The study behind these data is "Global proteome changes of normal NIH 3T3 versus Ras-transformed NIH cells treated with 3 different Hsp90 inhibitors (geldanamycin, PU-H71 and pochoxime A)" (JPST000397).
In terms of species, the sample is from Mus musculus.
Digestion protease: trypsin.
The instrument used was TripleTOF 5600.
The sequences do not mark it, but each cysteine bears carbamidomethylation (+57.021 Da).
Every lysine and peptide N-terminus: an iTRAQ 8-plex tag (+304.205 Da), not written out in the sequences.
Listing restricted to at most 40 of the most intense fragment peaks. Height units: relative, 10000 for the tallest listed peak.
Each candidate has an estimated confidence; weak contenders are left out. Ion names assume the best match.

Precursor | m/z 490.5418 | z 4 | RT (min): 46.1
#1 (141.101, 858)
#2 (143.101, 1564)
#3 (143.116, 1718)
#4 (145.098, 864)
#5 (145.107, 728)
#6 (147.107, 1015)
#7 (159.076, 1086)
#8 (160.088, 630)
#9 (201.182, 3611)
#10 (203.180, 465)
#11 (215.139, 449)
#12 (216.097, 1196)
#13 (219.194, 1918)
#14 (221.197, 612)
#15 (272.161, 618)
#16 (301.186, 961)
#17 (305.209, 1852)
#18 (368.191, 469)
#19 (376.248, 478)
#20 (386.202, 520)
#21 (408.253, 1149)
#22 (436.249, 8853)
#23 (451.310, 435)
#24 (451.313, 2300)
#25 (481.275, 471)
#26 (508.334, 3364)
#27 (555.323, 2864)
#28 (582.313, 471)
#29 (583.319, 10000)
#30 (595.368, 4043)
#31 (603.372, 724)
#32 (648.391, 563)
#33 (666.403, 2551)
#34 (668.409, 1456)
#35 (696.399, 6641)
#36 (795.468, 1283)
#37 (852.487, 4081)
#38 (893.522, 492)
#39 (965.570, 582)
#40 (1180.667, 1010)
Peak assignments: {"internal TG": 159.076, "internal TGG": 216.097, "cleaved tag": 305.209, "a1": 408.253, "b1": 436.249, "y1": 451.313, "y2": 508.334, "a2": 555.323, "b2": 583.319, "y3": 595.368, "y4-H2O": 648.391, "y4": 666.403, "a3": 668.409, "b3": 696.399, "b4": 795.468, "b5": 852.487, "y7": 893.522, "b6": 965.570, "b9": 1180.667}
Leading candidate: MFLVGLTGGIASGK
Chance of being right: 99%
Modified residues: only the fixed ones
Monoisotopic mass: 1958.1484 Da
Intensity explained: 74%
Backbone bonds with an ion: 12 of 13
From protein: Dephospho-CoA kinase domain-containing protein (Dcakd, Q8BHC4)
Residues: 1-14
Neutral mass: 1958.138 Da
Residues the ladder does not order: none